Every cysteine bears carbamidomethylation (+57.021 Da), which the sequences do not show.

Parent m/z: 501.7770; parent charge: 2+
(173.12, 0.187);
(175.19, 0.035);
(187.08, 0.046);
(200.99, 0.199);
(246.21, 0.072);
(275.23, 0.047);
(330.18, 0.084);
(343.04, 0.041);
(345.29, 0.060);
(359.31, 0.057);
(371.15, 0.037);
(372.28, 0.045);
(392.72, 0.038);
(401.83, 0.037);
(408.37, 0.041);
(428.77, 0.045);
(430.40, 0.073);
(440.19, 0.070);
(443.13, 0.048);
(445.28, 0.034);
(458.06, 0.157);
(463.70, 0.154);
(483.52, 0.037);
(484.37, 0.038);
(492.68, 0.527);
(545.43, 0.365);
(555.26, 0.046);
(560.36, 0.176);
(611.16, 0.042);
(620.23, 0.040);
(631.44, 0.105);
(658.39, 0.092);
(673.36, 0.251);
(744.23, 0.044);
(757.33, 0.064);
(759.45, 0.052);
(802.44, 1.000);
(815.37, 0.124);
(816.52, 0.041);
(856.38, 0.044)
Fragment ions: 275.23 (y_2); 445.28 (y_4); 560.36 (y_5); 673.36 (y_6); 802.44 (y_7); 401.83 (y_7++); 200.99 (b_2); 330.18 (b_3); 443.13 (b_4); 856.38 (b_8); 173.12 (a_2); 492.68 (precursor-H2O++)
Peptide candidates:
1. SIELDAVQK, probability 99%
Mods: none; Elemental formula: C43H75N11O16; Error: +0.1 ppm; Intensity explained: 56%; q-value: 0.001; Protein match: Structural maintenance of chromosomes protein (Os01g0904400, Q0JGU1); Residues: 481-489; Observed mass: 1001.539 Da

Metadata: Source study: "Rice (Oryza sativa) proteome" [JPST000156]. The sample was obtained from Oryza sativa. Conditions of this sample: material: undifferentiated cultured cells; extract: tryptic digest. Protease: trypsin. The measurements were made on LTQ Orbitrap. Fragment tolerance: 0.5 m/z.